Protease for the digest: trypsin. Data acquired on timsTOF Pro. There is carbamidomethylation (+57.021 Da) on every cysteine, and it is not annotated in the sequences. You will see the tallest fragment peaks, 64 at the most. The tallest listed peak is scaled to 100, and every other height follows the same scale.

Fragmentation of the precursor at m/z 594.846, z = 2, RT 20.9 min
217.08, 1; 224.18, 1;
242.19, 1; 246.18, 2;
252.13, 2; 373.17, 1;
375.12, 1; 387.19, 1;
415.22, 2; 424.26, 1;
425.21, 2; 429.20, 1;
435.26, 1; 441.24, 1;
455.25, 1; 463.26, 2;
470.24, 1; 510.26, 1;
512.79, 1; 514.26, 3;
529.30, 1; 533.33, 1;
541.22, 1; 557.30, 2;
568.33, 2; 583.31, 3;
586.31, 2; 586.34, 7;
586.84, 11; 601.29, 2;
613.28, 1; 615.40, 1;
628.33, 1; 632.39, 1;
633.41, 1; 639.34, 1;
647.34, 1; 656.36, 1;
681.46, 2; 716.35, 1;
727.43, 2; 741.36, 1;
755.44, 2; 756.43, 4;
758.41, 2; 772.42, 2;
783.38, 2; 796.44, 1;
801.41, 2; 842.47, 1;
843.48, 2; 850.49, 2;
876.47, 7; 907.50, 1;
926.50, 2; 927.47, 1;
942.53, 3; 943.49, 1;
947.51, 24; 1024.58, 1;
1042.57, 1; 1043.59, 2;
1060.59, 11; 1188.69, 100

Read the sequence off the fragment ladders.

The precursor is at m/z 594.846, its charge is 2+, and its neutral mass is 1187.677 Da.

y series, C-terminal end first, starting from the mass of water plus a proton (19.018):
y2 246.18: +227.16 = a gap that could be K + V
y 533.33: +287.15 = a gap that could be M + R
y 632.39: +99.06 = V
y 876.47: +244.08 = a gap that could be D + E, or M(+15.99) + P
y 947.51: +71.04 = A
y 1060.59: +113.08 = L/I
The last y ion falls 128.09 short of MH+, which corresponds to K

The b series is read from the N-terminus and starts from a proton (1.007):
b2 242.19: +241.18 = a gap that could be K + L/I
b 557.30: +315.11 = a gap that could be E + W
b 656.36: +99.06 = V
b 755.44: +99.08 = V
b 842.47: +87.03 = S
b 1042.57: +200.10 = a gap that could be L/I + S, or T + V
The whole peptide (MH+ - H2O) lies 128.10 above the last b ion, matching K

From b 842.47, y 246.18 and the neutral mass: 101.04 = T
From b 1042.57, y 246.18 and the neutral mass: 99.06 = V

From these steps alone: KLA<244.08>VVSTVK. L = Leu or Ile.

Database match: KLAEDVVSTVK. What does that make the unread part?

244.08: ED, 244.070 by calculation
Its calculated mass is 1187.676 Da, and the precursor gives 1187.677.

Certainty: 0.99
Fragment ions: y2 at 246.18, y5 at 533.33, y6 at 632.39, y8 at 876.47, y9 at 947.51, y10 at 1060.59, b2 at 242.19, b5 at 557.30, b6 at 656.36, b7 at 755.44, b8 at 842.47, b10 at 1042.57, b2-18 at 224.18, b4-18 at 424.26, b6-17 at 639.34, b9-17 at 926.50, b9-18^2+ at 463.26, b10-18 at 1024.58, b10-18^2+ at 512.79, a5 at 529.30, a7 at 727.43, parent-17^2+ at 586.34, parent at 1188.69, internal-LAED at 429.20